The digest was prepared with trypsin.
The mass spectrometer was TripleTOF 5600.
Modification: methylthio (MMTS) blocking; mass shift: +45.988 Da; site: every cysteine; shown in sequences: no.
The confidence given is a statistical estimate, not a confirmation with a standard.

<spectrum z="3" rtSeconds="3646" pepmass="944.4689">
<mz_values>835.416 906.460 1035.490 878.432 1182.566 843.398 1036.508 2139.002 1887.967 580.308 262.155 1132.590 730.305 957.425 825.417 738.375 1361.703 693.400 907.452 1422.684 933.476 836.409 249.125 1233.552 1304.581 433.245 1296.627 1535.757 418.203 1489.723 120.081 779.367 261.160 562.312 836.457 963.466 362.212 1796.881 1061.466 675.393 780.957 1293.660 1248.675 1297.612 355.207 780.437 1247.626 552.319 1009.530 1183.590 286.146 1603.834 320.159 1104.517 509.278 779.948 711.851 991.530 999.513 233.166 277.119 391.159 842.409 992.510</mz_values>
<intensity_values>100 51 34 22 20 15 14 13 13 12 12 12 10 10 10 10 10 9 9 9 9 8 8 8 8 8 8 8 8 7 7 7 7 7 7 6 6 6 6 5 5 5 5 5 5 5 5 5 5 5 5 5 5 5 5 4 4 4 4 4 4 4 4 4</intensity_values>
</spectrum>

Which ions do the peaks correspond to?
738.375: y6, 835.416: y7, 418.203: y7^2, 906.460: y8, 1035.490: y9, 1182.566: y10, 1296.627: y11, 2139.002: y18, 261.160: b2, 362.212: b3, 509.278: b4, 580.308: b5, 693.400: b6, 1293.660: b11, 1422.684: b12, 711.851: b12^2, 1535.757: b13, 825.417: b14^2, 1796.881: b15, 963.466: b16^2, 1061.466: y18-NH3^2, 562.312: b5-H2O, 675.393: b6-H2O, 233.166: a2, 552.319: a5, 249.125: internal FT, 277.119: internal FE, 320.159: internal TFA, 391.159: internal NFE, 433.245: internal TFAL, 730.305: internal PEKDME, 120.081: immonium F, 836.409: y7 isotope, 907.452: y8 isotope, 1036.508: y9 isotope, 1297.612: y11 isotope

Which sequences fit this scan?
IFTFALPEKDMELNFEAPSCITLR 0.99